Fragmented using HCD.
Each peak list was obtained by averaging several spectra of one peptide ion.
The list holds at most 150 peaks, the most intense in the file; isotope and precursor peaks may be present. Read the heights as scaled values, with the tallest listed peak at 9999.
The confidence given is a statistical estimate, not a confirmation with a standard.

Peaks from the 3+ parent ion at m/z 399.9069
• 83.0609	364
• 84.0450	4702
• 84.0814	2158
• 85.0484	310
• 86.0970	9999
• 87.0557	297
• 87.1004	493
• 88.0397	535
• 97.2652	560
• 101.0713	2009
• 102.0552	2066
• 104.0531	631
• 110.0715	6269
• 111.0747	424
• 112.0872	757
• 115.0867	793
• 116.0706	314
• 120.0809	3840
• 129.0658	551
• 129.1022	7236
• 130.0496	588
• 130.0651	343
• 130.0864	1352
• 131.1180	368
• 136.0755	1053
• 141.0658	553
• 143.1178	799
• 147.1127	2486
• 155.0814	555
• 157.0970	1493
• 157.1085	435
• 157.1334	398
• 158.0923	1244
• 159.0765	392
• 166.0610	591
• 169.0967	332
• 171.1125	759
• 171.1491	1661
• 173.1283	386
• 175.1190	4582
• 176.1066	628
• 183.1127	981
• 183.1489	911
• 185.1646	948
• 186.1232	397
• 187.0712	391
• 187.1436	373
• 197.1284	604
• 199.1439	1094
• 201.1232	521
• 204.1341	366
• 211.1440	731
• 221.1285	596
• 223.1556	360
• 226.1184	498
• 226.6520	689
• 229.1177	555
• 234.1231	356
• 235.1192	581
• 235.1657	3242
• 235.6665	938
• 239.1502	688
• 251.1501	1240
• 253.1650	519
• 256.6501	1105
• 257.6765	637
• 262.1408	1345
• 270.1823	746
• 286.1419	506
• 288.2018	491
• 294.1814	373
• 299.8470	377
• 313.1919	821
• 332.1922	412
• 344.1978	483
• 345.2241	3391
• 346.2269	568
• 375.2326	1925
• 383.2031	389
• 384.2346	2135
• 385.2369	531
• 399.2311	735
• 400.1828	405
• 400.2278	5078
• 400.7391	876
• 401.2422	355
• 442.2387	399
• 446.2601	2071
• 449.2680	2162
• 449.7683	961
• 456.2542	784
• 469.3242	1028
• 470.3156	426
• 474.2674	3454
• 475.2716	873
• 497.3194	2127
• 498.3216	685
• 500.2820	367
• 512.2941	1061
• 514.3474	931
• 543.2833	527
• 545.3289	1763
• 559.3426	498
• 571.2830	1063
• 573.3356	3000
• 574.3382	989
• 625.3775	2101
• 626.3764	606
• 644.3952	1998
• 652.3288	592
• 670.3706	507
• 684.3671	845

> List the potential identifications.
VRQIQVEGLR
Conf.: 99%

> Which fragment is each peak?
86.0970 L/I immonium, 84.0450 E-18 immonium, 175.1190 y1, 120.0809 b2-17^2, 474.2674 y4, 345.2241 y3, 573.3356 y5, 384.2346 b3, 497.3194 b4, 625.3775 b5, 102.0552 E immonium, 101.0713 Q immonium, 158.0923 y1-17, 469.3242 a4, 574.3382 y5 13C, 475.2716 y4 13C, 684.3671 y6-17, 313.1919 b5^2, 456.2542 y4-18, 112.0872 R-17 immonium, 239.1502 b2-17, 498.3216 b4 13C, 626.3764 b5 13C, 346.2269 y3 13C, 385.2369 b3 13C, 286.1419 internal-VEG, 87.1004 L/I immonium 13C, 288.2018 y2, 157.1085 y1-18, 85.0484 E-18 immonium 13C

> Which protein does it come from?
RNA polymerase sigma factor RpoS (rpoS, P13445), residues 302 to 311.

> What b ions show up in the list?
b3, b4 and b5.

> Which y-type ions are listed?
y1, y2, y3, y4 and y5.